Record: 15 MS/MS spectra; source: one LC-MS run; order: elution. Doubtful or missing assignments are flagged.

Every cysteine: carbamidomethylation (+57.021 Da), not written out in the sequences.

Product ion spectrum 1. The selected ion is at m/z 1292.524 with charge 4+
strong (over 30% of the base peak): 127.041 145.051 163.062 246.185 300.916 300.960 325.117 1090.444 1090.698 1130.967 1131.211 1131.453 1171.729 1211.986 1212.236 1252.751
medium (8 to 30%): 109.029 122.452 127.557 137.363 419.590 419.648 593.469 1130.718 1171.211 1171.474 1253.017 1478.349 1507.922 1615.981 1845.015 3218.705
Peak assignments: none
Proposed sequence: no peptide assigned
Measured neutral mass: 5166.067 Da

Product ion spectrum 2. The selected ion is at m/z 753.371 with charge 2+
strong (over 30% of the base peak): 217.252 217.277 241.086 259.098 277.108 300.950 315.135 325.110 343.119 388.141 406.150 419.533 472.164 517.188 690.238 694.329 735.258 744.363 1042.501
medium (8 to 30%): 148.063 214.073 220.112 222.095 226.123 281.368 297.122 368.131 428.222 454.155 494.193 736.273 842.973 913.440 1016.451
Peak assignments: none
Proposed sequence: not identified
Measured neutral mass: 1504.727 Da

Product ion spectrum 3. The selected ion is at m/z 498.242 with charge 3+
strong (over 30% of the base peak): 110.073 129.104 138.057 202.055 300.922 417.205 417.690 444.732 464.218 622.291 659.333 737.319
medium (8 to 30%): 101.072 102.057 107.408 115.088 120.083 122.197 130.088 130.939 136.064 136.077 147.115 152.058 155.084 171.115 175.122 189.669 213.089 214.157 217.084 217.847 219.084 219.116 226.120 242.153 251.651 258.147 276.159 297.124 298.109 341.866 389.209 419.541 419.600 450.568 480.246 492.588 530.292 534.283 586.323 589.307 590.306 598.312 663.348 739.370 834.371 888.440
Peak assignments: none
Proposed sequence: no confident match
Measured neutral mass: 1491.704 Da

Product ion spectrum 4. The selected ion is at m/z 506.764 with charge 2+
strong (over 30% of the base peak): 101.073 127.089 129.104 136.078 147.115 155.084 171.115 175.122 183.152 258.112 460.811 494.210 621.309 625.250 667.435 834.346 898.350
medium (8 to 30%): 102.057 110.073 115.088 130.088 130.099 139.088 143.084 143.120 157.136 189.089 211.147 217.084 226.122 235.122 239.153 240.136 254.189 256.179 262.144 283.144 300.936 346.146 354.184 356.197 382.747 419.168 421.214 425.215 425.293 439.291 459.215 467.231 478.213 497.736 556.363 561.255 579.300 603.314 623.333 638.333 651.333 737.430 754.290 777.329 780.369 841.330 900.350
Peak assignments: none
Proposed sequence: no peptide assigned
Measured neutral mass: 1011.513 Da

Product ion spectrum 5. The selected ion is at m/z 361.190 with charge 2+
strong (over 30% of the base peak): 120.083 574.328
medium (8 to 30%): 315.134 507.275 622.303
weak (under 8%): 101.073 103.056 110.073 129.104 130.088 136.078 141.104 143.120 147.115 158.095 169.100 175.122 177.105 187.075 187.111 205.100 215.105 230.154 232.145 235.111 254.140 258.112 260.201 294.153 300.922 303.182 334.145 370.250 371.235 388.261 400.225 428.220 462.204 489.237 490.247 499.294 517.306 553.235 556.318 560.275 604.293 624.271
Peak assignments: y1 at 175.122, y2 at 232.145, y3 at 303.182, y5 at 507.275, y5²⁺ at 254.140, y6 at 622.303, b2 at 215.105, y1-NH3 at 158.095, y5-NH3 at 490.247, y6-H2O at 604.293, a2 at 187.111, internal FG-CO at 177.105, internal FG at 205.100, imm F at 120.083
Proposed sequence: VDFGAGR (favoured, 80%) / anything else (outside chance, 20%)
Measured neutral mass: 720.365 Da

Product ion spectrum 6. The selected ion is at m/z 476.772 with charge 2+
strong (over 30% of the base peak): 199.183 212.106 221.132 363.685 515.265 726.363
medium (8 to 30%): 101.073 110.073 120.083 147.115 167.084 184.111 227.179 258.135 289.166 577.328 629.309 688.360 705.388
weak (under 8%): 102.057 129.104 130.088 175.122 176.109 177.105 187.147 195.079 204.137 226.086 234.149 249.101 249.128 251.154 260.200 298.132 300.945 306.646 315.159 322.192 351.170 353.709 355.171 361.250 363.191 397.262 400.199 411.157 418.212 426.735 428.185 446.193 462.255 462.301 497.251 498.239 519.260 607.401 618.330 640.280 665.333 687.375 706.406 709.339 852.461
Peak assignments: y1 at 175.122, y3 at 289.166, y4 at 418.212, y5 at 515.265, y5²⁺ at 258.135, y6 at 629.309, y6²⁺ at 315.159, y7 at 726.363, y7²⁺ at 363.685, b2 at 227.179, y4-H2O at 400.199, y5-H2O at 497.251, y5-NH3 at 498.239, y5-H2O²⁺ at 249.128, y6-NH3²⁺ at 306.646, y7-NH3 at 709.339, y7-NH3²⁺ at 355.171, a2 at 199.183, internal PN-CO at 184.111, internal PN at 212.106, imm E at 102.057
Proposed sequence: IIPNPEGGR (probable, 95%)
Chemical formula: C41H69N13O13
Matched intensity: 60%
Bond coverage: 6 of 8
Protein match: Chaperone protein DnaK (dnaK, A0A1D2KP24)
Measured neutral mass: 951.529 Da
Likely also present: TFQDTTIK [z=2] - y1 at 147.115, y2 at 260.200, y3 at 361.250, y4 at 462.301, y5 at 577.328, y6 at 705.388, y7 at 852.461

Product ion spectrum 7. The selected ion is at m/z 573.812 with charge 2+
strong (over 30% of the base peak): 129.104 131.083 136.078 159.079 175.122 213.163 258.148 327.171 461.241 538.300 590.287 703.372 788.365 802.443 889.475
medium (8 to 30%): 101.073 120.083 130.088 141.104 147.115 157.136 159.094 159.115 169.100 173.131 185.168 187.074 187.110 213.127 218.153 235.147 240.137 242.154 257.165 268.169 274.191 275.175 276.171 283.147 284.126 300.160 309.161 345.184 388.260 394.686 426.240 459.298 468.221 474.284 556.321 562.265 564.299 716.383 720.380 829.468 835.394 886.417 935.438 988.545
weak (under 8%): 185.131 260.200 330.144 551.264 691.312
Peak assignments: none
Proposed sequence: unassigned
Measured neutral mass: 1145.609 Da

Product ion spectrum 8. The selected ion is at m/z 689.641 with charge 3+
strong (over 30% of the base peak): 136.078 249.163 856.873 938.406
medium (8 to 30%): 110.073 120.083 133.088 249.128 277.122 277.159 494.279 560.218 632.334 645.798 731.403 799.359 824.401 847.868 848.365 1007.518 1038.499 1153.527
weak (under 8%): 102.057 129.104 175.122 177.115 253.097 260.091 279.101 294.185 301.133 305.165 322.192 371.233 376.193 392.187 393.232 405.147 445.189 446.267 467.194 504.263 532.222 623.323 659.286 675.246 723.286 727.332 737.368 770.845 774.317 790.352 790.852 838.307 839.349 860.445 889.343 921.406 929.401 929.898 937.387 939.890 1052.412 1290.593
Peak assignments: none
Proposed sequence: no reliable match
Measured neutral mass: 2065.901 Da

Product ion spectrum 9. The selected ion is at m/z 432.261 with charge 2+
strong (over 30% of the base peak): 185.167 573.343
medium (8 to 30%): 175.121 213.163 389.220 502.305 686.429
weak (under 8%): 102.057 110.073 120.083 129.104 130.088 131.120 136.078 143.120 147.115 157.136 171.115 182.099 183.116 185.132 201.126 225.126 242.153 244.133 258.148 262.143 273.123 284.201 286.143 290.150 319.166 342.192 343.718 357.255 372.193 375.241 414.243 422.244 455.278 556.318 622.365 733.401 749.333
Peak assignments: none
Proposed sequence: unassigned
Measured neutral mass: 862.507 Da

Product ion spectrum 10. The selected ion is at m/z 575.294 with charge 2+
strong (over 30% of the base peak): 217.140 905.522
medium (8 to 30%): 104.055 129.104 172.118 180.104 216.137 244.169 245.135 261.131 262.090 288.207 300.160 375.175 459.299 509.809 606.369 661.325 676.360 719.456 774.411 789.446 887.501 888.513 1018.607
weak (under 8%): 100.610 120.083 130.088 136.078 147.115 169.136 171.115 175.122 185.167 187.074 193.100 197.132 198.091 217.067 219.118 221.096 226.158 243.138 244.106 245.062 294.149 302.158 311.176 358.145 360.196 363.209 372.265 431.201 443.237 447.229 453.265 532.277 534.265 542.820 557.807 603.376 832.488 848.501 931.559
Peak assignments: y1 at 175.122, y2 at 288.207, y4 at 532.277, y5 at 661.325, y6 at 774.411, y7 at 887.501, b2 at 262.090, b3 at 375.175, b2-CH4SO at 198.091, b2-NH3 at 245.062, b3-CH4SO at 311.176, b3-NH3 at 358.145, imm M at 104.055
Proposed sequence: M(+15.99)NLIEEDLR selected as M+1 (probable, 90%)
Chemical formula: C47H81N13O18S
Matched intensity: 20%
Bond coverage: 6 of 8
Measured neutral mass: 1148.573 Da (M+1 peak)
Likely also present: MLGELFSKPK [z=2] - y1 at 147.115, y2 at 244.169, b2 at 245.135, b3 at 302.158, y3 at 372.265, b4 at 431.201, y4 at 459.299, y5 at 606.369, y6 at 719.456, y7 at 848.501, y8 at 905.522, y9 at 1018.607

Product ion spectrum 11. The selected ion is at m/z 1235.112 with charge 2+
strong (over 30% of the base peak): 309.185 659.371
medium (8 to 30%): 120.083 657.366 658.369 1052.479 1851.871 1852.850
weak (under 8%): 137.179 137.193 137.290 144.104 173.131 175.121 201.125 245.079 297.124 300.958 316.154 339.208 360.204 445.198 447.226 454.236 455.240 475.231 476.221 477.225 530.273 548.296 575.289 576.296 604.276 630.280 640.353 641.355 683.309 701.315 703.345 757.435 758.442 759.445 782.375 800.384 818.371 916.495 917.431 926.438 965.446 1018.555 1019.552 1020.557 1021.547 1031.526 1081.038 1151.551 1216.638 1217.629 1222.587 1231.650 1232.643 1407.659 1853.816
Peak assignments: none
Proposed sequence: no peptide assigned
Measured neutral mass: 2468.209 Da

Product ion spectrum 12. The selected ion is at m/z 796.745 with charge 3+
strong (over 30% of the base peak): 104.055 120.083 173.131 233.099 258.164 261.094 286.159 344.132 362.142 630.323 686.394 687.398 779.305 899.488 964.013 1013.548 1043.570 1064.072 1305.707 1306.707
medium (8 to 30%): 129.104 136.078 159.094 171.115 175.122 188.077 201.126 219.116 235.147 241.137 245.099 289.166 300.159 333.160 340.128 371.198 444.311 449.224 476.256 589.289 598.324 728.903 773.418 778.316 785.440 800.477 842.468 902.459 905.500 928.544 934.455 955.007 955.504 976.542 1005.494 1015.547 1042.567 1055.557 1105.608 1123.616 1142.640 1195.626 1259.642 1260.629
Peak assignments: none
Proposed sequence: no confident match
Measured neutral mass: 2387.213 Da

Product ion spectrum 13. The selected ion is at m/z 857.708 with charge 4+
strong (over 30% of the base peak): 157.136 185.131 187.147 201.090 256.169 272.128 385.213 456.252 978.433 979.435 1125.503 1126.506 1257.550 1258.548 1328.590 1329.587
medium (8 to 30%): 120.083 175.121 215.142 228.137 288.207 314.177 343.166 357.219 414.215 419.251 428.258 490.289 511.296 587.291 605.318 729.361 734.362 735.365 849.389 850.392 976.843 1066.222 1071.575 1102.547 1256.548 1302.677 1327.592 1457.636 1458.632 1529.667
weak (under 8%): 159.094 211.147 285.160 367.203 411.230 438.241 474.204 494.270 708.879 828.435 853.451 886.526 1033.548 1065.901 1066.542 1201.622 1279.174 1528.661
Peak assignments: none
Proposed sequence: no peptide assigned
Measured neutral mass: 3426.803 Da

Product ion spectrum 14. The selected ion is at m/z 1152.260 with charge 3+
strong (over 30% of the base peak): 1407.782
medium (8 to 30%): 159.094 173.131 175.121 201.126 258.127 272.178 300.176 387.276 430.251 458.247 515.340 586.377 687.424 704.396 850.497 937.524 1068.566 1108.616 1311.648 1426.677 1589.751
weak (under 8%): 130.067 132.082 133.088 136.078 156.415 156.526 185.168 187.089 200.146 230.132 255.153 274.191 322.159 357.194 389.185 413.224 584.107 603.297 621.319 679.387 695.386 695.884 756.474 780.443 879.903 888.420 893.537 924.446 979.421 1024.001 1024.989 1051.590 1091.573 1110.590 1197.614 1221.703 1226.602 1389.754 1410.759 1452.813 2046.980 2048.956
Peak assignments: none
Proposed sequence: not identified
Measured neutral mass: 3453.758 Da

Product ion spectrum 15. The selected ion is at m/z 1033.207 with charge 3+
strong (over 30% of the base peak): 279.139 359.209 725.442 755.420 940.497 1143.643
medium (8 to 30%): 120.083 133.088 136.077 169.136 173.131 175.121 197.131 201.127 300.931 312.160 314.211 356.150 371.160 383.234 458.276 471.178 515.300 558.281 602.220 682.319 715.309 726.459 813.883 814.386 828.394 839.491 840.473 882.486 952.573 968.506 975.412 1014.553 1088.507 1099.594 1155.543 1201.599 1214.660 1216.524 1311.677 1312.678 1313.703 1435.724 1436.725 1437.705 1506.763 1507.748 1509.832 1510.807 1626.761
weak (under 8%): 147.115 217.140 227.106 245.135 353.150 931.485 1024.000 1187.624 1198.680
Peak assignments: none
Proposed sequence: none found
Measured neutral mass: 3096.599 Da

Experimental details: Sample details: material: bacterial cells; medium: meat simulation medium; time: exponential growth phase. The digest was prepared with trypsin. Acquired on Q Exactive HF-X with HCD.